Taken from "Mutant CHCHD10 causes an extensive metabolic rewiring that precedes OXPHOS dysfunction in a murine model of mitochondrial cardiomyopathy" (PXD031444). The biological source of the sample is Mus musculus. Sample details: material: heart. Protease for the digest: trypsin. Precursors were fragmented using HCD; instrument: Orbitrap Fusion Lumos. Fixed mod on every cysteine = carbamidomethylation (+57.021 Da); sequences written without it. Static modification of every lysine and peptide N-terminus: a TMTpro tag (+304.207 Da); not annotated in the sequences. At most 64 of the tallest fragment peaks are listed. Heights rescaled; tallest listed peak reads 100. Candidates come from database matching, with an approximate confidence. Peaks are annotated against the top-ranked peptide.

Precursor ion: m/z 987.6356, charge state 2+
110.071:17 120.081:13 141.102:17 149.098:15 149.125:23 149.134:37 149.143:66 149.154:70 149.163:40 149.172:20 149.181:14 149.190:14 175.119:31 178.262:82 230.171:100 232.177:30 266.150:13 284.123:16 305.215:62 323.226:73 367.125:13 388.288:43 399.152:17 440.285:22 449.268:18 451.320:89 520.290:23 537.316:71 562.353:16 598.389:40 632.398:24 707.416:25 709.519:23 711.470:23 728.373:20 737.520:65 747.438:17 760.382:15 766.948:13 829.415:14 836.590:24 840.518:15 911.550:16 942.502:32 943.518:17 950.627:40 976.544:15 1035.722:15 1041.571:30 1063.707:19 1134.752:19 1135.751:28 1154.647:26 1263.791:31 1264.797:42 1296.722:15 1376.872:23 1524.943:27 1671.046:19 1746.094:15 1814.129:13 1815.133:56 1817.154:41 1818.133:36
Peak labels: 120.08 is F immonium | 305.22 is whole tag | 451.32 is y1 | 598.39 is y2 | 632.40 is b6²⁺ | 709.52 is a1 | 711.47 is y3 | 737.52 is b1 | 836.59 is b2 | 840.52 is y4 | 911.55 is y5 | 950.63 is b3 | 1035.72 is a4 | 1063.71 is b4 | 1134.75 is b5 | 1263.79 is b6 | 1264.80 is b6 isotope | 1376.87 is b7
Best hit: KVNLAELFK
Match confidence: secure, 99%
Modified residues: only the fixed ones
Formula: C74[13C]21H159N15[15N]6O22
Error: +3.6 ppm
Bonds covered: 8 of 8
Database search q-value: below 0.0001
Protein: Peroxiredoxin-5, mitochondrial (Prdx5, P99029)
Species: Mus musculus